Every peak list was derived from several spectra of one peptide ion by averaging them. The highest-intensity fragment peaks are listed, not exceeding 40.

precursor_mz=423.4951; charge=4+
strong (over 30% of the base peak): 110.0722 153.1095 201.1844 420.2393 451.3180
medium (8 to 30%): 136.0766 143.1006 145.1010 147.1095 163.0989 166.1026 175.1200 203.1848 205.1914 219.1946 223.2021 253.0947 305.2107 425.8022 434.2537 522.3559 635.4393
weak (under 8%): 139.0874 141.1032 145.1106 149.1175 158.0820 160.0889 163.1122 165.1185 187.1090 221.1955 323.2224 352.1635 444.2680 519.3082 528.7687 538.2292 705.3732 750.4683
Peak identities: 451.32 is y1, 522.36 is y2, 635.44 is y3, 750.47 is y4, 444.27 is y5^2, 420.24 is b1, 519.31 is b2, 705.37 is b4, 528.77 is b7^2, 352.16 is int DVH, 110.07 is imm H, 305.21 is cleaved tag
Candidates, best first:
1. [+304.2054]-DVADVHDIAK[+304.2054] (99%)
Mods: an iTRAQ 8-plex tag on the N-terminus and an iTRAQ 8-plex tag on K10; Calculated mass: 1689.9511 Da; Intensity explained: 40%; Bonds covered: 8 of 9; Taxon: Escherichia coli

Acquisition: The sample originates from Escherichia coli. Peptides were fragmented with HCD.